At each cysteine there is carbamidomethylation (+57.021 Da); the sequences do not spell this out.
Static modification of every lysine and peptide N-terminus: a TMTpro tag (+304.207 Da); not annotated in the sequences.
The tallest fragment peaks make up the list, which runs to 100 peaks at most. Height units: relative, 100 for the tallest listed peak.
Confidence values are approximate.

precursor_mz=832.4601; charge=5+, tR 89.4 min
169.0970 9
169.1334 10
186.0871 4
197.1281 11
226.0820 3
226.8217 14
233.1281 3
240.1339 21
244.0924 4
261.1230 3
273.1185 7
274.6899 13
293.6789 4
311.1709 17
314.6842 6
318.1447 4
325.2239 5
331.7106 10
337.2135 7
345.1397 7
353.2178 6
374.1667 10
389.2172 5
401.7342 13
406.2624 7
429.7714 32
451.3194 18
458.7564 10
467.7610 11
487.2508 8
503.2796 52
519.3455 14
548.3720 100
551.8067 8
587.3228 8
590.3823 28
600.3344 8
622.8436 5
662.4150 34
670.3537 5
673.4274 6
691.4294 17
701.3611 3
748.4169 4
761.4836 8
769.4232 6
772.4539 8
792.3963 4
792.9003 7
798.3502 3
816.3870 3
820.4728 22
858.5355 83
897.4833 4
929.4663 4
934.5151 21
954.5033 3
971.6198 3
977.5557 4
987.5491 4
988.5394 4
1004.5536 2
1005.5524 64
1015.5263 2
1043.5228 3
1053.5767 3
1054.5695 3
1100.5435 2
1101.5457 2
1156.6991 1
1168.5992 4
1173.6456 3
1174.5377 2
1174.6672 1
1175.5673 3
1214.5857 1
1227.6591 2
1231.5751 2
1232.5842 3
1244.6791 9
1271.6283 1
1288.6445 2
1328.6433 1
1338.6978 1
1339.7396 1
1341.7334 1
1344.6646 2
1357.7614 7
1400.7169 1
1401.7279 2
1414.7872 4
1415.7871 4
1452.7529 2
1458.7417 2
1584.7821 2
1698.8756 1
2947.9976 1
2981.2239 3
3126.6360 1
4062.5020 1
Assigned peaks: 548.37 y2 | 858.54 y5 | 1005.55 b7 | 662.42 y3 | 429.77 y5²⁺ | 590.38 b3 | 820.47 b5 | 240.13 internal APA | 934.52 b6 | 451.32 y1 | 691.43 b4 | 311.17 internal PVN | 519.35 b2 | 274.69 y2²⁺ | 197.13 internal PV | 169.13 internal PV-CO | 331.71 y3²⁺ | 374.17 internal TSGQ | 1244.68 b10 | 169.10 internal AP | 761.48 y4 | 1357.76 b11 | 345.14 internal TEN | 406.26 b1 | 273.12 internal SGQ | 353.22 internal PAAI | 977.56 a7 | 987.55 b7-H2O | 318.14 internal GPY | 186.09 internal NA | 244.09 internal EN | 1415.79 b12 iso1 | 1414.79 b12 | 261.12 internal PY | 226.08 internal EN-H2O | 1173.65 b9 | 971.62 y6 | 233.13 internal PY-CO | 1227.66 b10-NH3 | 1156.70 y8
Call: TIATENAPAAIGPYVQGVDLGNMIITSGQIPVNPK
Reliability: 99%
Alternatives: none in contention
PTMs: only the fixed ones
Elemental formula: C173[13C]14H307N43[15N]4O56S
Bond coverage: 18 of 34
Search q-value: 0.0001
Neutral mass: 4157.264 Da
Order not shown by the fragments: P8-A9, P13-S27, G28-Q29

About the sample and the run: Proteins were proteolysed with trypsin. Note that the instrument was Orbitrap Fusion Lumos.